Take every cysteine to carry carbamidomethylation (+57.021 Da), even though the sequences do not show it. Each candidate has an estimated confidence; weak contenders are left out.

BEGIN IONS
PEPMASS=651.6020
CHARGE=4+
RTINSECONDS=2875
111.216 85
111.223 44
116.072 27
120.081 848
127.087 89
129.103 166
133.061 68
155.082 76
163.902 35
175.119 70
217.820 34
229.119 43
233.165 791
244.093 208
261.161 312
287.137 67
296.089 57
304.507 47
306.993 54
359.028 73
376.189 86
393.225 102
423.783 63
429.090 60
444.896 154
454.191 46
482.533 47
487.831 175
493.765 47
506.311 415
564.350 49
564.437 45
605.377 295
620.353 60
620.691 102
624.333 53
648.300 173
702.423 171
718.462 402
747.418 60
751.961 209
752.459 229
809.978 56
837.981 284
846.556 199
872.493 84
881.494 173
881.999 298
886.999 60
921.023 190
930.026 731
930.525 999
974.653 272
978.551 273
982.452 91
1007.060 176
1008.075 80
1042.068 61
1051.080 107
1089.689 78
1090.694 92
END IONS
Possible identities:
* FLDQSGPPSGDVNSLDKKLVLAFR (0.99)
Modified residues: none | Elemental formula: C117H187N31O36 | Monoisotopic mass: 2602.3755 Da | Precursor error: +1.3 ppm | Matched intensity: 84% | From protein: A-kinase anchor protein 13 (AKAP13, Q12802) | Location: 118-141 | Protein's organism: Homo sapiens | Precursor neutral mass: 2602.379 Da | Order not shown by the fragments: F1-L2, Q4-S5, G10-D11, N13-L15, A22-F23
Ions assigned:
* 175.119 = y1
* 393.225 = y3
* 506.311 = y4
* 605.377 = y5
* 718.462 = y6
* 846.556 = y7
* 423.783 = y7++
* 974.653 = y8
* 487.831 = y8++
* 1089.689 = y9
* 702.423 = y12++
* 751.961 = y13++
* 837.981 = y15++
* 881.494 = y16++
* 930.026 = y17++
* 620.353 = y17+++
* 978.551 = y18++
* 1007.060 = y19++
* 261.161 = b2
* 376.189 = b3
* 648.300 = b6
* 872.493 = y16-H2O++
* 921.023 = y17-H2O++
* 1042.068 = y20-NH3++
* 233.165 = a2
* 127.087 = int. GP-CO
* 155.082 = int. GP
* 229.119 = int. LD
* 244.093 = int. DQ
* 454.191 = int. PPSGD
* 120.081 = immonium F
* 620.691 = y17+++ M+1
* 752.459 = y13++ M+1
* 881.999 = y16++ M+1
* 930.525 = y17++ M+1
* 1090.694 = y9 M+1

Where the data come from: Material from Homo sapiens was analysed. Cleavage enzyme: trypsin. Method used for fragmentation: HCD.